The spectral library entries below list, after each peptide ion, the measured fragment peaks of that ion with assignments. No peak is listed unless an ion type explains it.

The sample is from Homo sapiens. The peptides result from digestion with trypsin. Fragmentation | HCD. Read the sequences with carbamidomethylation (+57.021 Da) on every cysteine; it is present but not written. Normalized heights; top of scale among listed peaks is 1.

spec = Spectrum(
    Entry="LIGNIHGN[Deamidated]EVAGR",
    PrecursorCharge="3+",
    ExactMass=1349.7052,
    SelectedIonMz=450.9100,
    mz_values=[110.072,172.073,175.120,195.090,199.182,227.177,232.143,285.157,402.253,411.699,420.704,422.218,531.293,562.780,619.326,646.320,703.344,840.403],
    intensity_values=[0.49,0.12,0.10,0.04,0.89,0.06,0.05,0.21,0.07,0.06,0.75,0.18,0.56,0.86,0.11,0.19,1.00,0.50],
    ann=["imm. H","int. GN","y1+","int. HG","a2+","b2+","y2+","int. IGN","y4+","y8-H2O++","y8++","int. GNIH","y5+","y11++","y12++","y6+","y7+","y8+"]
)
Estimated confidence: highly likely

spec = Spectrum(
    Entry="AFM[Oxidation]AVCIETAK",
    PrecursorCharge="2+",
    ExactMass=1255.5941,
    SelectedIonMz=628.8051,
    mz_values=[120.081,129.103,130.087,133.043,147.113,191.085,191.118,201.123,218.150,219.080,219.113,246.127,260.106,274.121,295.111,302.150,318.148,319.198,331.144,366.148,373.188,403.166,430.230,437.185,448.241,472.255,504.211,561.326,596.805,704.329,721.355,820.424,891.461,974.498,1038.497],
    intensity_values=[1.00,0.32,0.14,0.08,0.24,0.23,0.74,0.06,0.14,0.23,0.35,0.11,0.07,0.12,0.10,0.13,0.19,0.36,0.17,0.42,0.06,0.13,0.12,0.15,0.32,0.06,0.06,0.21,0.08,0.06,0.83,0.62,0.86,0.35,0.20],
    ann=["imm. F","y1-H2O+","y1-NH3+","imm. C(cam)","y1+","int. M[Oxidation]A-CO","a2+","y2-NH3+","y2+","int. M[Oxidation]A","b2+","int. CI-CO","int. VC","int. CI","int. FM[Oxidation]","b3-CH4SO+","int. M[Oxidation]AV","y3+","int. AVC","b3+","b4-CH4SO+","int. CIE","y4-H2O+","b4+","y4+","b5-CH4SO+","int. CIET","y5+","prec-CH4SO++","y6-NH3+","y6+","y7+","y8+","y9-CH4SO+","y9+"]
)
Estimated confidence: almost certain

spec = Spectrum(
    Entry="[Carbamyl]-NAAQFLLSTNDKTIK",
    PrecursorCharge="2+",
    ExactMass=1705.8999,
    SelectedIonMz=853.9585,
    mz_values=[120.080,129.102,130.086,147.112,158.056,200.103,229.093,260.196,261.159,271.140,276.135,283.103,300.129,331.124,347.171,361.243,389.217,410.177,428.186,489.341,558.235,575.255,819.458,906.478,1019.568,1132.649,1279.722],
    intensity_values=[0.17,0.24,0.14,0.22,0.40,0.05,1.00,0.07,0.04,0.08,0.05,0.24,0.70,0.04,0.05,0.05,0.04,0.05,0.27,0.13,0.05,0.29,0.05,0.47,0.37,0.24,0.06],
    ann=["imm. F","y1-H2O+","y1-NH3+","y1+","b1+","int. AQ","b2+","y2+","int. FL","int. AAQ","int. QF","b3-NH3+","b3+","int. TND","int. AQF","y3+","int. QFL","b4-H2O+","b4+","y4+","b5-NH3+","b5+","y7+","y8+","y9+","y10+","y11+"]
)
Estimated confidence: almost certain